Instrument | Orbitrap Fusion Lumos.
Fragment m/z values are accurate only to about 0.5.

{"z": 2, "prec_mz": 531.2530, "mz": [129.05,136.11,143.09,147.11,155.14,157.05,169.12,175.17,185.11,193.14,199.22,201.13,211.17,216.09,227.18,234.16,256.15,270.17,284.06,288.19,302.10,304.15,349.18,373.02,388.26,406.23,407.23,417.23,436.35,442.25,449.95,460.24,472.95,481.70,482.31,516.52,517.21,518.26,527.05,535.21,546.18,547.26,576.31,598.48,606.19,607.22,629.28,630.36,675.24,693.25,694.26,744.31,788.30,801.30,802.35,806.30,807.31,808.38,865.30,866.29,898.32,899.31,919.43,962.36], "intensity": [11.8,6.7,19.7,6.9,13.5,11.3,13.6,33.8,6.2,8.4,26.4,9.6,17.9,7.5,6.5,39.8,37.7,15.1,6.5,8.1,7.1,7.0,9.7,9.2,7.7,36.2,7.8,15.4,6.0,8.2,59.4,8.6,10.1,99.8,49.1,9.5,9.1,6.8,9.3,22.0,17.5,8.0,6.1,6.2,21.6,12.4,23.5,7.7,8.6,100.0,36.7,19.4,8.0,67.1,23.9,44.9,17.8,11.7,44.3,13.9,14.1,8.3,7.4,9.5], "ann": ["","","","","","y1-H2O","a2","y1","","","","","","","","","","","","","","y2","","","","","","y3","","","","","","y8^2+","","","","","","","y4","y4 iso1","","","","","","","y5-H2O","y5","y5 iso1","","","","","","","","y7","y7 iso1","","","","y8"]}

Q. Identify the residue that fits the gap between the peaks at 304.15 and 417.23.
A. The separation is 113.08, consistent with leucine or isoleucine (L/I) at residue mass 113.08.

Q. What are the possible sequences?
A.
- VPGDM(+15.99)EIER (prob. 99%)

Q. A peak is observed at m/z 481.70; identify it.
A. The m/z 481.70 peak is y8^2+, meaning the last 8 residues (PGDMEIER), charge 2+.

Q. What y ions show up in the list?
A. y1, y2, y3, y4, y5, y7 and y8.

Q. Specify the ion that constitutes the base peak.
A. The ion at m/z 693.25 is y5, corresponding to the last 5 residues (MEIER), charge 1+.

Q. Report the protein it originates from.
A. Cytoglobin (Cygb, Q921A4), residues 4 to 12.